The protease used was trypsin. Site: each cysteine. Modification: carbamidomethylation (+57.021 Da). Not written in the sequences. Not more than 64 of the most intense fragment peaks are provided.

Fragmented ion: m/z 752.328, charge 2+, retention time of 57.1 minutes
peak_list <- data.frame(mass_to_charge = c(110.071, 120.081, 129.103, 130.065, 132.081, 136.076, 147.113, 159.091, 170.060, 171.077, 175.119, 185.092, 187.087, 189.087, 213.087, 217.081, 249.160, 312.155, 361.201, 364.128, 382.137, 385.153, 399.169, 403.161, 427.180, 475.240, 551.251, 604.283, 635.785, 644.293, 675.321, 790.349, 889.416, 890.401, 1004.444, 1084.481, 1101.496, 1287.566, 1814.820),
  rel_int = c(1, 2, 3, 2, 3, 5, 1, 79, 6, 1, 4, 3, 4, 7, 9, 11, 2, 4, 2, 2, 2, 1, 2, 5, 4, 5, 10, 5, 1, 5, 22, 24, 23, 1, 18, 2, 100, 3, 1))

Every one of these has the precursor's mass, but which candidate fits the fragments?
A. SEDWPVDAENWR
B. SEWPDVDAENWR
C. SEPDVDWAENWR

It is B, SEWPDVDAENWR.

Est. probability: 99%
Fragment assignments: [(159.091, "imm W"), (175.119, "y1"), (185.092, "int(PD-CO)"), (189.087, "a2"), (213.087, "int(PD)"), (217.081, "b2"), (312.155, "int(PDV)"), (361.201, "y2"), (385.153, "b3-H2O"), (399.169, "int(WPD)"), (403.161, "b3"), (427.180, "int(PDVD)"), (475.240, "y3"), (551.251, "y9++"), (604.283, "y4"), (644.293, "y10++"), (675.321, "y5"), (790.349, "y6"), (889.416, "y7"), (1004.444, "y8"), (1101.496, "y9"), (1287.566, "y10")]